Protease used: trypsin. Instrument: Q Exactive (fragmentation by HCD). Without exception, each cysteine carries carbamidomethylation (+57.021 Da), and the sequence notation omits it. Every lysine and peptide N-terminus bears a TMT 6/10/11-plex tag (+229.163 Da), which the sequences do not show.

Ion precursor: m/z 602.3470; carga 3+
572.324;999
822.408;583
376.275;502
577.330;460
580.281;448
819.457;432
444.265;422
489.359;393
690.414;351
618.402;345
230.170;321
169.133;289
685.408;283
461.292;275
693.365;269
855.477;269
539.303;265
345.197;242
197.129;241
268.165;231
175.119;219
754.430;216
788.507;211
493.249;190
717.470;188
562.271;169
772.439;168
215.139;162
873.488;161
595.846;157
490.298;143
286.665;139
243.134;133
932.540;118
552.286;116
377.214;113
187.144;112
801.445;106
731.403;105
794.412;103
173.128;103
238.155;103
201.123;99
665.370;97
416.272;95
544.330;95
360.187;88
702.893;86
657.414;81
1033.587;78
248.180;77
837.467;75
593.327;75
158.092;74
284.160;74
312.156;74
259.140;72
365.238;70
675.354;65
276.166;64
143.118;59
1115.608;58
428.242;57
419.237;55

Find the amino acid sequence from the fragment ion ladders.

The uncharged mass of the precursor at m/z 602.3470 (3+) is 1804.019 Da.

y ladder, starting at 19.018 for water plus a proton, read from the C-terminus:
y1 175.119: +156.101 = R
y2 276.166: +101.047 = T
y3 377.214: +101.048 = T
y4 490.298: +113.084 = L/I
y5 577.330: +87.032 = S
y6 690.414: +113.084 = L/I
y7 819.457: +129.043 = E
y8 932.540: +113.083 = L/I
y9 1033.587: +101.047 = T
From the last y ion up to MH+: 771.44 = a stretch of undetermined residues

b ladder from the N-terminus, baseline proton = 1.007:
b1 345.197: +344.190 = D with the terminal +229.16
b2 444.265: +99.068 = V
b3 572.324: +128.059 = Q
b4 685.408: +113.084 = L/I
b5 772.439: +87.031 = S
b6 873.488: +101.049 = T
b8 1115.608: +242.120 = maybe E + L/I, or N + Q; order not shown

Peptide: DVQLSTIELSITTR | calculated mass: 1804.014 Da. Telling L from I takes more than these masses.

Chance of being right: 99%
Annotation:
175.119: y1
276.166: y2
377.214: y3
490.298: y4
577.330: y5
690.414: y6
819.457: y7
932.540: y8
1033.587: y9
345.197: b1
444.265: b2
572.324: b3
685.408: b4
772.439: b5
873.488: b6
1115.608: b8
158.092: y1-NH3
259.140: y2-NH3
360.187: y3-NH3
801.445: y7-H2O
754.430: b5-H2O
855.477: b6-H2O
416.272: a2
544.330: a3
657.414: a4
173.128: internal LS-CO
187.144: internal TI-CO
197.129: internal TI-H2O
201.123: internal LS
215.139: internal TI
243.134: internal IE
230.170: cleaved tag